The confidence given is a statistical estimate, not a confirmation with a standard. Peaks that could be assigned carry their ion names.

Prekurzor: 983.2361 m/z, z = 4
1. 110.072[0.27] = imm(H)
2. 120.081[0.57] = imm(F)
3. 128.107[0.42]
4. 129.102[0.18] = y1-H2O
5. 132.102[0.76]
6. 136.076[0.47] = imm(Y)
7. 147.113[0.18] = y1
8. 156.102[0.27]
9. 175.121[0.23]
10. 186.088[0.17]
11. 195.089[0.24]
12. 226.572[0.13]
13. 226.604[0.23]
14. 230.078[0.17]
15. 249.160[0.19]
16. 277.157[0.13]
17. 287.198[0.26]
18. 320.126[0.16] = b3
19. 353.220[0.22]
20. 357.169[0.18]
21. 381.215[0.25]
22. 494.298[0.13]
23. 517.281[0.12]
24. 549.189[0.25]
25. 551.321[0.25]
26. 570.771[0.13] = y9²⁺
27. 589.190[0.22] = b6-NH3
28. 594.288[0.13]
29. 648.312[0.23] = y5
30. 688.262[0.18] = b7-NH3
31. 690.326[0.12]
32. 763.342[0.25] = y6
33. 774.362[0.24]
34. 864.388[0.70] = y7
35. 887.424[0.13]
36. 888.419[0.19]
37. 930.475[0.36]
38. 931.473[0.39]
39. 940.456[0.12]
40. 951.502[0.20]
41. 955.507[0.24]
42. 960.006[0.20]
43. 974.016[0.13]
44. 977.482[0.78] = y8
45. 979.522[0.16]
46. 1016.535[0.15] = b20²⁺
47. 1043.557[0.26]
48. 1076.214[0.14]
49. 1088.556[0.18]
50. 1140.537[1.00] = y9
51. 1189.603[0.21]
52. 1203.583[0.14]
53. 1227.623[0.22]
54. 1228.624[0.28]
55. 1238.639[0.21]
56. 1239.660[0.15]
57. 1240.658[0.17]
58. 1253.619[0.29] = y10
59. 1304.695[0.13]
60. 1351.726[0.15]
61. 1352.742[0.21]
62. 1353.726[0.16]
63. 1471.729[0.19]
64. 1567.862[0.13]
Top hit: FGDNDGVGAEVLLQHPLGVLC[Carbamidomethyl]ANDGQIYLTDSYNHK
Probability: 0.90
Elemental formula: C172H261N47O57S; Cleavages seen: 9 of 35; Observed mass: 3928.915 Da; Residues the ladder does not order: F1-D3, N4-L20, C21-Q26, S32-H35

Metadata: Origin (species): Arabidopsis thaliana. Sample conditions: strain: Col-0; genotype: wild type; treatment: 15N metabolic labelling. The peptides come from proteins digested with trypsin. Tandem mass spectra were obtained on Orbitrap Exploris 240 by means of HCD fragmentation.